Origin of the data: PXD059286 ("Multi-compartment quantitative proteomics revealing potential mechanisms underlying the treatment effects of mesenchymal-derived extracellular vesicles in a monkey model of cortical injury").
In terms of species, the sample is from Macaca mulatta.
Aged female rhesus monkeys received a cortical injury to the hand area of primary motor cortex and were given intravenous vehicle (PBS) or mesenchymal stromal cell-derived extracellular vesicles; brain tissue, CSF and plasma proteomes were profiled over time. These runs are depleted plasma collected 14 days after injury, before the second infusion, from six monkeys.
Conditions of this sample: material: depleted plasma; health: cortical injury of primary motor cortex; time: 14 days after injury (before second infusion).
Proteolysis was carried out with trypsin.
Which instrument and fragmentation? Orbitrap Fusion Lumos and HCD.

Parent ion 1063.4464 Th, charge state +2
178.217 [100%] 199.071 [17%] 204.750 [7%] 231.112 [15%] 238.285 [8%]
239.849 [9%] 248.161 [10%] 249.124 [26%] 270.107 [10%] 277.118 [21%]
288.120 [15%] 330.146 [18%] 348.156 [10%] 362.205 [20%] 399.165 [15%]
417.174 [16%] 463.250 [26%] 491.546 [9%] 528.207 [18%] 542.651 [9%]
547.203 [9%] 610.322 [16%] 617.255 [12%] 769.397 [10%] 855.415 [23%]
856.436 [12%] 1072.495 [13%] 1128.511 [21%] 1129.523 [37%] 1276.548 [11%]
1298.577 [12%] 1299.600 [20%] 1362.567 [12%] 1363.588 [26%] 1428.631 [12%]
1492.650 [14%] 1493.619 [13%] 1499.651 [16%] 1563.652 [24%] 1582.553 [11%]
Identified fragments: 248.16 -> y2 +TK | 362.21 -> y3 +N | 463.25 -> y4 +T | 610.32 -> y5 +F | 855.42 -> y8 +SGT | 1128.51 -> y11 +GSE | 1362.57 -> y13 +SM[+15.9949] | 277.12 -> b2 +EF | 348.16 -> b3 +A | 1298.58 -> y13-CH4SO | 330.15 -> b3-H2O | 417.17 -> b4-H2O | 617.26 -> b6-H2O | 249.12 -> a2 | 270.11 -> internal ASE-H2O | 288.12 -> internal ASE
Candidates, best first:
* EFASEAESM[+15.9949]GSESGTFTNTK | probable
Modified residues: oxidation on M9
Chemical formula: C87H132N22O38S
Precursor error: -0.5 ppm
Bond coverage: 9 of 19